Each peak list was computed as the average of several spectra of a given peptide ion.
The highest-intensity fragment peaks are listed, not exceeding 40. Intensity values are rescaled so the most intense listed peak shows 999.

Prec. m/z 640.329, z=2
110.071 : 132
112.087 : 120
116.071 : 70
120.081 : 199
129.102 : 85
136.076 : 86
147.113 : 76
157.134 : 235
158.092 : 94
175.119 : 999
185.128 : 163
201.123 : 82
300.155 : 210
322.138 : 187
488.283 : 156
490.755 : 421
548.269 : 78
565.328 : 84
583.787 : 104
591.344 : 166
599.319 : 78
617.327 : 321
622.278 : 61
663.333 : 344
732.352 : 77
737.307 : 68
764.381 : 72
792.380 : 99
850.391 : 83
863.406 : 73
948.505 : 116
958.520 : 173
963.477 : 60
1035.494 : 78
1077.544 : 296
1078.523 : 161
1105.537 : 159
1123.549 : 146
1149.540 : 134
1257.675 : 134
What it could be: {"LADLLDEALER with a sodium ion in place of a proton (+21.982 Da); the site is not settled": "99%"}
Protein: Arginine--tRNA ligase (argS, P11875)
Residues: 390-400
Organism: Escherichia coli
Interpreted peaks:
175.119 y1
488.283 y4
617.327 y5
732.352 y6
958.520 y8
548.269 y9++
583.787 y10++
185.128 b2
322.138 b3
663.333 b6
792.380 b7
863.406 b8
1105.537 b10
158.092 y1-NH3
599.319 y5-H2O
1149.540 y10-NH3
157.134 a2
764.381 a7
1077.544 a10
112.087 imm(R-NH3)

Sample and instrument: This one is from Escherichia coli. Peptides were fragmented with HCD.